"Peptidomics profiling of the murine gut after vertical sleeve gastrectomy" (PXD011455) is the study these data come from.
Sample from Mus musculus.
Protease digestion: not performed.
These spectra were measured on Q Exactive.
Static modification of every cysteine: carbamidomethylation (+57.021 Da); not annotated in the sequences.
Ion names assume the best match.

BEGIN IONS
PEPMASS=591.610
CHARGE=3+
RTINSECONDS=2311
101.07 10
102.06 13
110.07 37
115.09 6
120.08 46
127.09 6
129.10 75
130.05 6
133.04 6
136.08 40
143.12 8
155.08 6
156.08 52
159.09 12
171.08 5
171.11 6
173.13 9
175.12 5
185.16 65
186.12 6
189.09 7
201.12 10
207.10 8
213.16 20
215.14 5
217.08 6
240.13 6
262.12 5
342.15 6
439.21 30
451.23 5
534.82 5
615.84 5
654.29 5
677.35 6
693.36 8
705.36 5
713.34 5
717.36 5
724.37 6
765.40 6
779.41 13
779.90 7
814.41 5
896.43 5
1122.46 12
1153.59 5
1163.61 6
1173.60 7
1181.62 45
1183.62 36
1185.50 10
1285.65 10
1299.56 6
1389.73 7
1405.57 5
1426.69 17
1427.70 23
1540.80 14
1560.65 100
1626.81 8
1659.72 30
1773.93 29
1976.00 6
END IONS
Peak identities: {"156.08": "y1 +H", "342.15": "y2 +W", "439.21": "y3 +P", "654.29": "y5 +SQ", "896.43": "y7 +KN", "1185.50": "y9 +CE", "1299.56": "y10 +N", "1560.65": "y13 +GGF", "1659.72": "y14 +V", "213.16": "b2 +IV", "185.16": "a2", "262.12": "int FN", "101.07": "imm Q", "102.06": "imm E", "110.07": "imm H", "120.08": "imm F", "133.04": "imm C(cam)", "159.09": "imm W"}
Candidate peptides:
- IVGGFNCEKNSQPWH (prob. 0.99)
Bond coverage: 9 of 14
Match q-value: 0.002
Observed mass: 1771.808 Da
Residues whose order the peaks leave open: G3-F5, C7-E8, K9-N10, S11-Q12